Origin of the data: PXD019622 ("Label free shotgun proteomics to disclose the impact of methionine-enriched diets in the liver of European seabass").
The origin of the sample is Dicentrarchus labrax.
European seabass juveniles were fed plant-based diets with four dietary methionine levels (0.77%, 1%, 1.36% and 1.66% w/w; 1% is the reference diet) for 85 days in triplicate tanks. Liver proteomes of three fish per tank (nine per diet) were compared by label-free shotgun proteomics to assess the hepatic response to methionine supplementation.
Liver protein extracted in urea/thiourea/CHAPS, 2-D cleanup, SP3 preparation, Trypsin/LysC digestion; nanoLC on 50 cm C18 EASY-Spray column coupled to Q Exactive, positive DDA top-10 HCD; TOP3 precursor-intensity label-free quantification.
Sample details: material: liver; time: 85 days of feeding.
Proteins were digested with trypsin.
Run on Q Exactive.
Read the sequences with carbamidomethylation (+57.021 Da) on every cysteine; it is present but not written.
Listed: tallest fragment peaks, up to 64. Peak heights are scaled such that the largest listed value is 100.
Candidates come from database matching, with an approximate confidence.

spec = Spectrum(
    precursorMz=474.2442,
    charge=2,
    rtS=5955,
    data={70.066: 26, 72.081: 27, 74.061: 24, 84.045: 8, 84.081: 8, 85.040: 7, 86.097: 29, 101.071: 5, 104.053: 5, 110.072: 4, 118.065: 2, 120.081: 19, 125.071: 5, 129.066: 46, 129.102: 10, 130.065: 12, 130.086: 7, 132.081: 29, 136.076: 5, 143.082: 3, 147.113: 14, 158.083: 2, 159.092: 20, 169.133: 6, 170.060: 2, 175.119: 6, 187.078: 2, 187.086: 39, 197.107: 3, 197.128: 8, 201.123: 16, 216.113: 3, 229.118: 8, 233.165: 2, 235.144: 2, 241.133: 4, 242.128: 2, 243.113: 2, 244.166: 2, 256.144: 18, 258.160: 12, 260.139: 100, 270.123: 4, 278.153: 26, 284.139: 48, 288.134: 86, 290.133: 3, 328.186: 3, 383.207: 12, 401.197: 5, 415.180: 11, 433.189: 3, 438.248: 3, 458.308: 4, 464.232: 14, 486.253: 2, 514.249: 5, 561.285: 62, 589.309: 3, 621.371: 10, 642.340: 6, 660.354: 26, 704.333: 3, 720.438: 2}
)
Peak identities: y1 = 147.113 | y2 = 278.153 | y3 = 464.232 | y4 = 561.285 | y5 = 660.354 | b2 = 288.134 | y1-H2O = 129.102 | y1-NH3 = 130.086 | b2-H2O = 270.123 | a1 = 74.061 | a2 = 260.139 | VP-CO internal = 169.133 | VP internal = 197.128 | PW-CO internal = 256.144 | PW internal = 284.139 | WVP internal = 383.207 | PWM internal = 415.180 | VPWM internal = 514.249 | imm P = 70.066 | imm V = 72.081 | imm K-NH3 = 84.081 | imm M = 104.053 | imm W = 159.092
Top candidate: TWVPWMK
Certainty: firm
Also possible: -
Calculated monoisotopic mass: 946.4735 Da; Matched intensity: 63%; Backbone bonds with an ion: 5 of 6; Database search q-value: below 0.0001; Protein: 6-phosphofructo-2-kinase domain-containing protein (LOC127377953, A0A8P4FVF3); Location: 16-22; Order taken from the database: T1-W2